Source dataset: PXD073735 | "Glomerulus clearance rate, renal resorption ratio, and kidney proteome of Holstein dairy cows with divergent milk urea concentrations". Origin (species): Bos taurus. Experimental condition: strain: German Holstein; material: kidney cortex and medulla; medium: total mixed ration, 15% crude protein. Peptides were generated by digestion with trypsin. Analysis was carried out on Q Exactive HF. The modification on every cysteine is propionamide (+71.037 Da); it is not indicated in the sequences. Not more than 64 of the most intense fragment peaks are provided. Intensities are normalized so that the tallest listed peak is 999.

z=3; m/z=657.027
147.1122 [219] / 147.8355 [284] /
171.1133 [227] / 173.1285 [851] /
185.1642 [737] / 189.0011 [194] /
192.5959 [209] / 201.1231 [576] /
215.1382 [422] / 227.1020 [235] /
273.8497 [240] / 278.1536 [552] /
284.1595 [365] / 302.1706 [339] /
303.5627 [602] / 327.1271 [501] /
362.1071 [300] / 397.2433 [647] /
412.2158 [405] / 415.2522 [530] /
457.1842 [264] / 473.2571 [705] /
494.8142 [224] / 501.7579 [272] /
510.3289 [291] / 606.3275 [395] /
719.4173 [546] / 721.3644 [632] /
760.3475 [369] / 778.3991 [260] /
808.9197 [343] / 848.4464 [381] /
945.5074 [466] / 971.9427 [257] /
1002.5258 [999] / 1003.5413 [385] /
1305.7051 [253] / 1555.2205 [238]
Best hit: TVTLIPGDGIGPEISAAVMK (firm, 99%)
PTMs: none; Calculated monoisotopic mass: 1968.0602 Da; Matched intensity: 63%; Bonds covered: 11 of 19; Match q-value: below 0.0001; Neutral mass: 1968.059 Da; Order taken from the database: T1-V2, P6-I10, S15-V18
Fragment annotation:
147.1122 → y1
171.1133 → int(GI)
173.1285 → a2
201.1231 → b2
215.1382 → int(TL)
227.1020 → int(PE)
278.1536 → y2
284.1595 → b3-H2O
302.1706 → b3
327.1271 → int(PGDG)
397.2433 → b4-H2O
415.2522 → b4
473.2571 → y9(2+)
510.3289 → b5-H2O
606.3275 → y6
719.4173 → y7
721.3644 → y15(2+)
848.4464 → y8
945.5074 → y9
1002.5258 → y10